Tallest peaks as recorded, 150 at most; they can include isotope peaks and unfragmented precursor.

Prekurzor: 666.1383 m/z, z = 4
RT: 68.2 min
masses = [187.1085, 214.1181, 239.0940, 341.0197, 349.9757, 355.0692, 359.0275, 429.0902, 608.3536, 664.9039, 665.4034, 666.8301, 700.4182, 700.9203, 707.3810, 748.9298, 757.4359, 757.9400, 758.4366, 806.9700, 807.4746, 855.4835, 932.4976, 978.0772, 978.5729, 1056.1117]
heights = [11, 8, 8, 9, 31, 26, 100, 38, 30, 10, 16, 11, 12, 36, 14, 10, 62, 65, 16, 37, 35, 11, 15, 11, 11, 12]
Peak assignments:
608.3536 y10^2
700.4182 y12^2 +AL
757.4359 y13^2 +N
806.9700 y14^2 +V
978.0772 y18^2
1056.1117 y20^2 +GV
187.1085 b2 +VS
707.3810 b8
748.9298 y13-NH3^2
932.4976 b11-H2O
214.1181 int. GVG
757.9400 y13^2 iso1
758.4366 y13^2 iso2
807.4746 y14^2 iso1
978.5729 y18^2 iso1
Candidates:
  VSGGLHGVGVSVVNALSEELILTVRR 90%
Modifications: none
Theoretical neutral mass: 2660.4973 Da
Share of listed intensity explained: 54%
Backbone bonds with an ion: 7 of 25
Residues the ladder does not order: V1-S2, G3-H6, G7-V8, G9-V12, A15-L16, S17-R26

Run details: The protein sample was treated with trypsin for digestion. Instrument for these spectra: Q Exactive.